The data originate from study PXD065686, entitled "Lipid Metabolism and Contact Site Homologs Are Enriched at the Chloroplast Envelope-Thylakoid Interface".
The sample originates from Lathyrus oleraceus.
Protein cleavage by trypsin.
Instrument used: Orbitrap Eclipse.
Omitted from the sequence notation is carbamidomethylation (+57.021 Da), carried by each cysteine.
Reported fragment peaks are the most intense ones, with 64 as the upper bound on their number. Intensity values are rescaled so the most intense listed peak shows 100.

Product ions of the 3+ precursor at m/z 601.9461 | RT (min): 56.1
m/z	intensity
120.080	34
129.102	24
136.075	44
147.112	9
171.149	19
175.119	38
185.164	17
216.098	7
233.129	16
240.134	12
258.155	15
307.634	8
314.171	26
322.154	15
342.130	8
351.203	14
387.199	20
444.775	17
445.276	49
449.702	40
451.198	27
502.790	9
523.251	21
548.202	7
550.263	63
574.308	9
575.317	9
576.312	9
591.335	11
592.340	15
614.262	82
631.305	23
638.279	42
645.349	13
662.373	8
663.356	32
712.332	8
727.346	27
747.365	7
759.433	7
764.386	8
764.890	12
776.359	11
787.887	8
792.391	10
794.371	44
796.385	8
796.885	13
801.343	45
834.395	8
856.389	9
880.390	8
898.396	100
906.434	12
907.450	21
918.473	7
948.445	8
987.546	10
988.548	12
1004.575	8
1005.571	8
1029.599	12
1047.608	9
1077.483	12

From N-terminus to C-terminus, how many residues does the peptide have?
Its length is 14 residues.

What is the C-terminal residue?
Arginine, written R.

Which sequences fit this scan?
1. EKLDNFSNELYEM[Oxidation]R (confidence 99%)

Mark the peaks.
614.262 y4; 550.263 y4-CH4SO; 136.075 Y immonium; 175.119 y1; 120.080 F immonium; 727.346 y5; 451.198 y3; 387.199 y3-CH4SO; 322.154 y2; 258.155 y2-CH4SO; 1077.483 b9; 906.434 y7-CH4SO; 240.134 b2-H2O; 792.391 y6-CH4SO; 856.389 y6; 307.634 y4++; 948.445 b8; 834.395 b7; 747.365 b6

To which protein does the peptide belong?
Carotenoid 9,10(9',10')-cleavage dioxygenase 1 (CCD1, Q8LP17, Pisum sativum), residues 368 to 381; number of other genes with the same peptide: 1.

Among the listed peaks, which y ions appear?
y1, y2, y3, y4, y5 and y6.

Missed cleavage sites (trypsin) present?
missed=1; after K2.